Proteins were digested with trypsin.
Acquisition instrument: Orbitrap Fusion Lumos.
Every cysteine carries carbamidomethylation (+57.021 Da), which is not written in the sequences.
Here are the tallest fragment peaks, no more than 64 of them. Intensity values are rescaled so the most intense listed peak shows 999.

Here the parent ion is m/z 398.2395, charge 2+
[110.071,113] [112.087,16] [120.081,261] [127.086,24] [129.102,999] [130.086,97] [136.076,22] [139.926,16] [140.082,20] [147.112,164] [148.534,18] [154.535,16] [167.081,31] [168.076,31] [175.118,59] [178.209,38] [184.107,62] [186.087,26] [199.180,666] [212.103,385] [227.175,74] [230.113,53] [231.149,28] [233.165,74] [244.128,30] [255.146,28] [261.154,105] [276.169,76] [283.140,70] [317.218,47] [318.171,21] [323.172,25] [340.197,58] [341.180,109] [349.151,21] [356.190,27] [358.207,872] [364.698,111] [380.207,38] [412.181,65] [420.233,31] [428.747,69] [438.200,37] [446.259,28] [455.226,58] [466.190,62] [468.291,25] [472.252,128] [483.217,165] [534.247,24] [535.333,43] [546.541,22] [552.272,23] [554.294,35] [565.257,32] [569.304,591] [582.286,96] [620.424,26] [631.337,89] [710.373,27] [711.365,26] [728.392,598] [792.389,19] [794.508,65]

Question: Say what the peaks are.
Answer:
* 147.112 = y1 +K
* 261.154 = y2 +N
* 358.207 = y3 +P
* 472.252 = y4 +N
* 569.304 = y5 +P
* 227.175 = b2 +LI
* 129.102 = y1-H2O
* 130.086 = y1-NH3
* 244.128 = y2-NH3
* 340.197 = y3-H2O
* 341.180 = y3-NH3
* 455.226 = y4-NH3
* 552.272 = y5-NH3
* 199.180 = a2
* 184.107 = PN-CO internal
* 212.103 = PN internal

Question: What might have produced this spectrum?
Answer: {"LIPNPNK": 0.99}